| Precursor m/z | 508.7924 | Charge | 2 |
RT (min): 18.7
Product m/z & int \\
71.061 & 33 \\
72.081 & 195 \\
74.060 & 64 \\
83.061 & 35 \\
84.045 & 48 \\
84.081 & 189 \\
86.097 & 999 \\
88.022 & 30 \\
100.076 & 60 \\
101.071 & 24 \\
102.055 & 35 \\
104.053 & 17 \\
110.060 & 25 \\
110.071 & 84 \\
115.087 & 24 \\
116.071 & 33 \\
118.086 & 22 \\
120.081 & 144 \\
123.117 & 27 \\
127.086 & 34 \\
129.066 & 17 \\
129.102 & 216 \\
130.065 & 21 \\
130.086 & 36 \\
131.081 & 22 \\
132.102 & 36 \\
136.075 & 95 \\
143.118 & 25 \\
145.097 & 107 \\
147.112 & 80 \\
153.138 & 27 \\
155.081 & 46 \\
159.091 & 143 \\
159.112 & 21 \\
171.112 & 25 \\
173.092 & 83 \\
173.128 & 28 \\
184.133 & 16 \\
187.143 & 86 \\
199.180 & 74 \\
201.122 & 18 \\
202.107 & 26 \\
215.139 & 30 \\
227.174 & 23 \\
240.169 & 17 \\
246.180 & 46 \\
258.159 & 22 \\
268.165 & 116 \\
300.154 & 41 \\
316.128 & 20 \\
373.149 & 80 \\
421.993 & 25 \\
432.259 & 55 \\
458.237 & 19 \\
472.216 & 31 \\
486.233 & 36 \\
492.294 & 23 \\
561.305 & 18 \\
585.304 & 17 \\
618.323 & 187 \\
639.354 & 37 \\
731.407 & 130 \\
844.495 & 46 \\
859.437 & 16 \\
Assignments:
- 147.112: y1+ +K
- 246.180: y2+ +V
- 432.259: y3+ +W
- 561.305: y4+ +E
- 618.323: y5+ +G
- 731.407: y6+ +I
- 844.495: y7+ +I
- 173.092: b2+ +AT
- 129.102: y1-H2O+
- 130.086: y1-NH3+
- 155.081: b2-H2O+
- 268.165: b3-H2O+
- 145.097: a2+
- 143.118: int IG-CO
- 171.112: int IG
- 187.143: int TI-CO
- 199.180: int II-CO
- 215.139: int TI
- 227.174: int II
- 300.154: int IGE
- 316.128: int EW
- 373.149: int GEW
- 472.216: int GEWV
- 486.233: int IGEW
- 72.081: Imm-V
- 74.060: Imm-T
- 84.045: Imm-E-H2O
- 84.081: Imm-K-NH3
- 86.097: Imm-L/I
- 102.055: Imm-E
- 159.091: Imm-W
Possible peptides:
  ATIIGEWVK [high]
Modifications: none | Intensity explained: 75% | Bond coverage: 7 of 8 | Source protein: Dipeptidyl peptidase 2 (DPP7, Q9UHL4) | Protein positions: 466-474 | Order taken from the database: A1-T2

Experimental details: The sample analysed here came from Homo sapiens. Recorded for this sample: material: kidney tumour tissue; clinical group: renal cell carcinoma; extract: HLA class I immunopeptides (W6/32 immunoprecipitation); fraction: 6. The workflow contained no protease digestion step. Recorded on Q Exactive HF.